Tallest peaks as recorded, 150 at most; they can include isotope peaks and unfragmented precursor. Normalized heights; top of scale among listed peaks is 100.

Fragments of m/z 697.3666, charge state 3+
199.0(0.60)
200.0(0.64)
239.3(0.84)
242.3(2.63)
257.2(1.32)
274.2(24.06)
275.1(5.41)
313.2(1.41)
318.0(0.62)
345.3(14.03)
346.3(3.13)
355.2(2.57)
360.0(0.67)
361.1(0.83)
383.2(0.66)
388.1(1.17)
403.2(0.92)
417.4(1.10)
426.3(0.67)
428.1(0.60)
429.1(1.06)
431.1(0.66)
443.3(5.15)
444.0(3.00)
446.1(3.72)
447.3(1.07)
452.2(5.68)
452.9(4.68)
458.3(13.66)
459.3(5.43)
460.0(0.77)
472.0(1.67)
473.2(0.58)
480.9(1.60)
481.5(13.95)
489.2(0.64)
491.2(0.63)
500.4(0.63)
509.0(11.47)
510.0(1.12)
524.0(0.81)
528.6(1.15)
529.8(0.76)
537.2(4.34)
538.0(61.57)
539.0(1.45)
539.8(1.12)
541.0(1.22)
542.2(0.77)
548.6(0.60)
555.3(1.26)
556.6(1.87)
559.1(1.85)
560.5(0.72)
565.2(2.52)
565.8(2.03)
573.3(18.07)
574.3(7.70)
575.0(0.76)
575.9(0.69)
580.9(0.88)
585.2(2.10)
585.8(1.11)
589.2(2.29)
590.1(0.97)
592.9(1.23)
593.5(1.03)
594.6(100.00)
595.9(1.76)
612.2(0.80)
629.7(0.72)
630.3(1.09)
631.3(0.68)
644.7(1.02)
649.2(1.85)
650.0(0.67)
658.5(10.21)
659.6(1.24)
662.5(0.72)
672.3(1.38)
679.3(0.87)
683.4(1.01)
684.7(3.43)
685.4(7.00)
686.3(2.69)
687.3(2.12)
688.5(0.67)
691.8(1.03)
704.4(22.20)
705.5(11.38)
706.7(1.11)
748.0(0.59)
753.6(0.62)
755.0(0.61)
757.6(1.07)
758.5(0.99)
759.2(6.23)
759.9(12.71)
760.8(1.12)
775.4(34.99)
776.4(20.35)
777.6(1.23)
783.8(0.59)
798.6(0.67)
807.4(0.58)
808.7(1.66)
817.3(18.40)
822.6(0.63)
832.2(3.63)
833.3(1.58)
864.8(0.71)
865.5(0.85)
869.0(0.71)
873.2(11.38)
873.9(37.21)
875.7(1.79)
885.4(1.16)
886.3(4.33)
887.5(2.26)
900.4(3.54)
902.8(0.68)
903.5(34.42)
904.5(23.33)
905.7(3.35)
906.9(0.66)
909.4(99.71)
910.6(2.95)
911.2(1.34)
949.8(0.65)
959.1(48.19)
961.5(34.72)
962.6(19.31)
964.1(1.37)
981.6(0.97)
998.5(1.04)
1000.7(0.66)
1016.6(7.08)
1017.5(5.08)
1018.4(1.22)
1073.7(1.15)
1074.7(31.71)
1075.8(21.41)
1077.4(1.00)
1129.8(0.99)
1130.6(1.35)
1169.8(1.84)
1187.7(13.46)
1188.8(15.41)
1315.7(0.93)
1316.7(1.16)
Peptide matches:
- [TMT6plex]-MLDDAGELIQAMDLAVR, probability 99%
PTMs: a TMT 6/10/11-plex tag on the N-terminus; Formula: C86[13C]4H153N22[15N]O29S2; Precursor error: +1.4 ppm; Bond coverage: 9 of 16
What each peak is:
ion	m/z
y2	274.2
y3	345.3
y8-H2O++	443.3
y8++	452.2
y4	458.3
y4 isotope	459.3
b7++	481.5
y9++	509.0
b8++	538.0
y10++	565.2
y5	573.3
y5 isotope	574.3
b3	589.2
b3 isotope	590.1
b9++	594.6
y12++ or b10++	658.5
y6	704.4
y6 isotope	705.5
b12++	759.9
y7 or b5	775.4
b13++	817.3
b14++	873.9
y8	903.5
y8 isotope	904.5
b15++	909.4
b7	961.5
b7 isotope	962.6
y9	1016.6
y9 isotope	1017.5
b8	1074.7
b8 isotope	1075.8
b9	1187.7

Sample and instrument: The sample analysed here came from Paratrimastix pyriformis. Enzyme used for proteolysis: trypsin. The measurements used Orbitrap Fusion as the mass spectrometer and CID for fragmentation. Fragment masses are of low resolution, good to about 0.5 m/z.